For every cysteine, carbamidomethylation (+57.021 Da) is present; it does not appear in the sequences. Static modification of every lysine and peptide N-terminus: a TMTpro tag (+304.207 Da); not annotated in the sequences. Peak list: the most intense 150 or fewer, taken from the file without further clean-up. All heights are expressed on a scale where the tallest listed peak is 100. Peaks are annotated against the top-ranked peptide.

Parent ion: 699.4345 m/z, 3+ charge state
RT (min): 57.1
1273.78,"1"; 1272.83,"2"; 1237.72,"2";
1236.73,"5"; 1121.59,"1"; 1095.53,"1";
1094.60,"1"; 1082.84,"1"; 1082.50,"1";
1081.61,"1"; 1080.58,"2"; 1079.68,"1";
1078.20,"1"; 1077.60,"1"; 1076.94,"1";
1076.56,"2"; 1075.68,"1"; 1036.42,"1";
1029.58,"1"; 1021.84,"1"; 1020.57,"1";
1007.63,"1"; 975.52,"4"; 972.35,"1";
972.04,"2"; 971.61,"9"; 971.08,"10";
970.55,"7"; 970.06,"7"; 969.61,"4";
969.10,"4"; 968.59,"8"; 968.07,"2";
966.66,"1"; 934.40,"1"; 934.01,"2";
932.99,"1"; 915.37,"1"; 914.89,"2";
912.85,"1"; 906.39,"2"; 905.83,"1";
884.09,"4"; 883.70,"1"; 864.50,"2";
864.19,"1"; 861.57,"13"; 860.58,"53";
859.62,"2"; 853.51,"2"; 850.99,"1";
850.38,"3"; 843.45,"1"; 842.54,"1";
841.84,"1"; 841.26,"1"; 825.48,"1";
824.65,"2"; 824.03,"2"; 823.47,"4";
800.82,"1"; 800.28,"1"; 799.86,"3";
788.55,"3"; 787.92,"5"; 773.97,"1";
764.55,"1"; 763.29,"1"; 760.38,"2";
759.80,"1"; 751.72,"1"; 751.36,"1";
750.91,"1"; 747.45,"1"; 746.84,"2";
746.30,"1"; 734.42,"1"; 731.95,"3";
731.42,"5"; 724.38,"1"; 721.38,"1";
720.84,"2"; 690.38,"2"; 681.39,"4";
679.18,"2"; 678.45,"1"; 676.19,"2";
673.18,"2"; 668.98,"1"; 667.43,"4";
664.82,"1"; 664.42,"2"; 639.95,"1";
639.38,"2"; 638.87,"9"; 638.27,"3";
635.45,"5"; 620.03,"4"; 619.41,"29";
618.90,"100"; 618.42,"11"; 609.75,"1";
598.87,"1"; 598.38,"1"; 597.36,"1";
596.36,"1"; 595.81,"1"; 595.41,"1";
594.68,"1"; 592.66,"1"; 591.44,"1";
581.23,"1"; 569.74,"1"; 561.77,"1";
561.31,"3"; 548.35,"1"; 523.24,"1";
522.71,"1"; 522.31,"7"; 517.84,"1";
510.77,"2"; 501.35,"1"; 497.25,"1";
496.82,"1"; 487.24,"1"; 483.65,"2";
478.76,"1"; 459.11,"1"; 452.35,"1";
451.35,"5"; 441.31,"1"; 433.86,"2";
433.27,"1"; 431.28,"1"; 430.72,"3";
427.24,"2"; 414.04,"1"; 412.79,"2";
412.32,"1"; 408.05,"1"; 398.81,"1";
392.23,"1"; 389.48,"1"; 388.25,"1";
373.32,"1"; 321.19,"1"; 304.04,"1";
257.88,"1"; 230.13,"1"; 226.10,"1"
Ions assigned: 412.79: b2++, 430.72: y5++, 451.35: y1, 452.35: y1 iso1, 522.31: y2, 561.31: b5++, 618.42: y3-NH3, 618.90: b6++, 635.45: y3, 667.43: b7++, 731.42: b8++, 787.92: b9++, 823.47: b10++, 860.58: y5, 861.57: y5 iso1, 975.52: y6, 1236.73: b6, 1237.72: b6 iso1, 1272.83: y9, 1273.78: y9 iso1
First choice: SKPVTDPQLAK
Chance of being right: 99%
Calculated mass: 2095.2823 Da
Bonds covered: 7 of 10
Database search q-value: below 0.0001
Measured neutral mass: 2095.282 Da
Stretches of unproven order: S1-K2, P3-T5

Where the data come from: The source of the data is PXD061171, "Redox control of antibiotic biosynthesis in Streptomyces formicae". Sample organism: Streptomyces formicae. The sample: material: whole-cell biomass; medium: SFM agar; time: 5 days growth. Digest: trypsin. Fragment spectra were generated by CID and measured on Orbitrap Eclipse. Fragment m/z values are accurate only to about 0.5.